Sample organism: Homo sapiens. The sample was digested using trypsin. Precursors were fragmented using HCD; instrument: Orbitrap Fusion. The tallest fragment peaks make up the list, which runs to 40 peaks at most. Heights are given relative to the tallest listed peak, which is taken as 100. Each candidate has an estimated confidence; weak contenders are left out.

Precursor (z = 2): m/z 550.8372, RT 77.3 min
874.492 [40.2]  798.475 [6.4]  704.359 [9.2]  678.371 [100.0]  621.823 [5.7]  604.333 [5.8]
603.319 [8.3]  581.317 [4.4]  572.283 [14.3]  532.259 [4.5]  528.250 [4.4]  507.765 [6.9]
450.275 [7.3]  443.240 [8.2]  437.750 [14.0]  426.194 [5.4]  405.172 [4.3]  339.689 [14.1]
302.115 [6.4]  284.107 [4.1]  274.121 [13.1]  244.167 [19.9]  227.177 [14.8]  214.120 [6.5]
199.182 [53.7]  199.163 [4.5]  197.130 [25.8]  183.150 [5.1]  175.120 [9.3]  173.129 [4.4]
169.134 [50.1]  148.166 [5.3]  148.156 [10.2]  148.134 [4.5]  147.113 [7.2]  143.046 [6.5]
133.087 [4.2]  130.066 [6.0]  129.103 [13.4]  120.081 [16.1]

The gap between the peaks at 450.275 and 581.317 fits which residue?
The residue mass of methionine (M) is 131.040, which matches the gap of 131.042.

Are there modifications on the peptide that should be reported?
No, nothing to report.

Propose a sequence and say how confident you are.
LIPVPMVGFK (0.99)

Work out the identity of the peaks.
678.371: y6
199.182: a2
169.134: int. PV-CO
874.492: y8
197.130: int. PV
120.081: immonium F
227.177: b2
339.689: y6++
437.750: y8++
129.103: y1-H2O
450.275: y4
147.113: y1
581.317: y5

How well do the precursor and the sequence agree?
The theoretical m/z is 550.8305, which gives an error of +12.2 ppm.